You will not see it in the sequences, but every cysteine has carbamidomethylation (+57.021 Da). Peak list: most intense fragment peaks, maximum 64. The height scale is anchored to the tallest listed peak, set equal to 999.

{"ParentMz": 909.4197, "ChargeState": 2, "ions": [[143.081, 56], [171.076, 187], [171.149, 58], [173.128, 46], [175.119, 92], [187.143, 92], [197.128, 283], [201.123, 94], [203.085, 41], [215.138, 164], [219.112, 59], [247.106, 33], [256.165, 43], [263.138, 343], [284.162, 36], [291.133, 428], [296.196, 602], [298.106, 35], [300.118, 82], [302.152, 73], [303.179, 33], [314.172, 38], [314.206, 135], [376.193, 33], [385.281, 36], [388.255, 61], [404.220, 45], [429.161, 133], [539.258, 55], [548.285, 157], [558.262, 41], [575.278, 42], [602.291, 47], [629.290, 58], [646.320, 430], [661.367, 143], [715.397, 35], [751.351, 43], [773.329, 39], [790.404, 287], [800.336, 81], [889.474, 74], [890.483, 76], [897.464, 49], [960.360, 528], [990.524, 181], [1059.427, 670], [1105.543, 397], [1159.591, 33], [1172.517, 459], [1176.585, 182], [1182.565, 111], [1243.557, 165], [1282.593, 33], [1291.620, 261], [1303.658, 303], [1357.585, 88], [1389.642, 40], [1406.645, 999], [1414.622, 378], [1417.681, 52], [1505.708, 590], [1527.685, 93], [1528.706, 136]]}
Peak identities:
y1+ +R	175.119
y4+ +GGS	376.193
y5+ +Y	539.258
y7+ +TC	800.336
y8+ +C	960.360
y9+ +V	1059.427
y10+ +L	1172.517
y11+ +A	1243.557
y12+ +N	1357.585
y13+ +G	1414.622
y14+ +L	1527.685
b2+ +(+26)-TY	291.133
b3+ +L	404.220
b5+ +GN	575.278
b6+ +A	646.320
y3-NH3+	302.152
b5-NH3+	558.262
b6-NH3+	629.290
a2+	263.138
Top candidate: (+26)-TYLGNALVCTCYGGSR (medium, 70%) or other (very low, 30%)
Precursor neutral mass: 1816.825 Da

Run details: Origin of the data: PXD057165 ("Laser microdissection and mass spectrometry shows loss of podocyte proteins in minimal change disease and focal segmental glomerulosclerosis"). This sample is of Homo sapiens origin. Conditions of this sample: material: kidney glomeruli (laser-microdissected, FFPE biopsy); clinical group: membranous nephropathy. The protein sample was treated with trypsin for digestion. The mass spectrometer was Q Exactive.